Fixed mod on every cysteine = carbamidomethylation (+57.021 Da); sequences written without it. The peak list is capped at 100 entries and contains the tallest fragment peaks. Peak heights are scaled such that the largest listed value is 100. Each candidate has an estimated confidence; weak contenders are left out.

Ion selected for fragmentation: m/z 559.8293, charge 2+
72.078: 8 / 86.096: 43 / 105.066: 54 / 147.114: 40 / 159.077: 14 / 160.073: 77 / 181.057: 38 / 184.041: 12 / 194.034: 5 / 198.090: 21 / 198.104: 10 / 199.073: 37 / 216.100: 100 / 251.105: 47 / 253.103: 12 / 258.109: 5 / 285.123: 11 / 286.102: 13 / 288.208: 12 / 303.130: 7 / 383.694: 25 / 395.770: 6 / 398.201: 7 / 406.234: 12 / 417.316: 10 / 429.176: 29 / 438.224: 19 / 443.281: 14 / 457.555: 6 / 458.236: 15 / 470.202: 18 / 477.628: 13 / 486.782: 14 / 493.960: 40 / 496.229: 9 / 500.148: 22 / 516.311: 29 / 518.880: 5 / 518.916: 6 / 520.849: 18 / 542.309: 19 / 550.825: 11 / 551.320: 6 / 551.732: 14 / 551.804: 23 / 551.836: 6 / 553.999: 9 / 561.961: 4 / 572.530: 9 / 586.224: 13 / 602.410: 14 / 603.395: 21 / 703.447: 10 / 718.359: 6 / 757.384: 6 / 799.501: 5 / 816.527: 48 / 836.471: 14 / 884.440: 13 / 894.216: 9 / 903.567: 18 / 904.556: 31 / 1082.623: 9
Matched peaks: y(1) 147.11, y(5) 602.41, y(6) 703.45, y(7) 816.53, y(8) 903.57, y(9)²⁺ 516.31, b(2) 216.10, b(3) 303.13, b(9)²⁺ 486.78, y(7)-NH3 799.50, y(8)-H2O²⁺ 443.28, b(2)-H2O 198.09, b(2)-NH3 199.07, b(3)-H2O 285.12, b(3)-NH3 286.10, b(4)-H2O 398.20, parent-H2O²⁺ 550.83, parent-NH3²⁺ 551.32, imm. V 72.08, imm. L/I 86.10
Call: SQSLTSVIRK (prob. 99%)
Chemical formula: C47H87N15O16 | Mass error: -1.3 ppm | Bond coverage: 6 of 9 | Order taken from the database: S6-R9

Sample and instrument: Peptides were produced with trypsin as the protease. The data were collected using CID fragmentation.